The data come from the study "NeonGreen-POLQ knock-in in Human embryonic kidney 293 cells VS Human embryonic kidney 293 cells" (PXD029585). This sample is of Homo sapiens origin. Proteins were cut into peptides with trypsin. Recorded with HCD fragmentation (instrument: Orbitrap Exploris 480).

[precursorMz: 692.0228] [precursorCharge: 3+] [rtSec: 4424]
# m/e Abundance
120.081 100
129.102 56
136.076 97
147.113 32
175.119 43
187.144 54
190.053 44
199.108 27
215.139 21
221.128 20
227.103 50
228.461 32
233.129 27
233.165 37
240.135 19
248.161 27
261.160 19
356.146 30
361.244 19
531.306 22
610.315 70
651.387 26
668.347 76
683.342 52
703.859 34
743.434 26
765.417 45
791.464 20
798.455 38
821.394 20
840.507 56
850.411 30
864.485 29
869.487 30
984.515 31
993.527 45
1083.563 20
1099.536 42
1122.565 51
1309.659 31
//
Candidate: RVPNSNPPEYEFLWGLR
Match probability: 90%
Other candidates: none
PTMs: none | Formula: C96H140N26O26 | Intensity explained: 29% | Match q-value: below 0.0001 | Protein match: Melanoma-associated antigen D1 (MAGED1, Q9Y5V3) | Location: 621-637 | Protein's organism: Homo sapiens | Neutral mass: 2073.047 Da
Fragment assignments: 120.081 b2-NH3++, 136.076 immonium Y, 175.119 y1+, 531.306 y4+, 668.347 b6+, 703.859 y11++, 791.464 y6+, 1083.563 y8+, 1309.659 y10+